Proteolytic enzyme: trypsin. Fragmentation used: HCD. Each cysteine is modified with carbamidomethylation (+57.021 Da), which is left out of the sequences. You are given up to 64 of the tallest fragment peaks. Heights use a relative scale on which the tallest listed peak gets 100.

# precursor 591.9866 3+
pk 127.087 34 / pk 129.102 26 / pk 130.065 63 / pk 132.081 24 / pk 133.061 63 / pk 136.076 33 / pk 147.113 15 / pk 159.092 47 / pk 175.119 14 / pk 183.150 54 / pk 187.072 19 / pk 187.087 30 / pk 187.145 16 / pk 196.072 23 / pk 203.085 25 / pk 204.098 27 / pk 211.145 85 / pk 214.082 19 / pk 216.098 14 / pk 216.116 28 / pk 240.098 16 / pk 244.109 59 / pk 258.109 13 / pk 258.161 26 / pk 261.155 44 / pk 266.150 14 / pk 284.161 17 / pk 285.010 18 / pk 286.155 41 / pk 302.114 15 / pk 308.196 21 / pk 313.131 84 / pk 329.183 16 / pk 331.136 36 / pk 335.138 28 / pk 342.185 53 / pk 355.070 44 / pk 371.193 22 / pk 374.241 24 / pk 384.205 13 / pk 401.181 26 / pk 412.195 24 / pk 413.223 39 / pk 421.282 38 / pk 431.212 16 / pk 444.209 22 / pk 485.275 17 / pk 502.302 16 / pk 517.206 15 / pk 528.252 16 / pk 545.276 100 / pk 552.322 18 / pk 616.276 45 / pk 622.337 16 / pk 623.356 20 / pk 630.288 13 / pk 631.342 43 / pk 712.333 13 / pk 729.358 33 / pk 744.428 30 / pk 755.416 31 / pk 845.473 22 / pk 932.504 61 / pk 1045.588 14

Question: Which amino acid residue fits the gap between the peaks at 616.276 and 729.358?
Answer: Observed difference: 113.082. Matching residue: leucine or isoleucine (L/I). Residue mass: 113.084.

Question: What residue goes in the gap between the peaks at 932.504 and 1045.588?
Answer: The spacing comes out at 113.084. That corresponds to leucine or isoleucine (L/I), residue mass 113.084.

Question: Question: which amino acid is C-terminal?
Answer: The residue is lysine (K).

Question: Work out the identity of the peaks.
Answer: 147.113 (y1 +K), 261.155 (y2 +N), 374.241 (y3 +I), 502.302 (y4 +Q), 631.342 (y5 +E), 744.428 (y6 +L), 845.473 (y7 +T), 932.504 (y8 +S), 1045.588 (y9 +L), 286.155 (b2 +VW), 401.181 (b3 +D), 616.276 (b5 +SQ), 729.358 (b6 +I), 129.102 (y1-18), 485.275 (y4-17), 712.333 (b6-17), 258.161 (a2), 329.183 (internal SQI), 371.193 (internal LEQ), 431.212 (internal STLE), 444.209 (internal DSQI), 517.206 (internal WDSQ), 159.092 (immonium W)

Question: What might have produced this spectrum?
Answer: VWDSQILSTLEQINK
Probability correct: 99%

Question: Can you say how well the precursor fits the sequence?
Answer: Theoretical m/z 591.9842; mass error +4.0 ppm.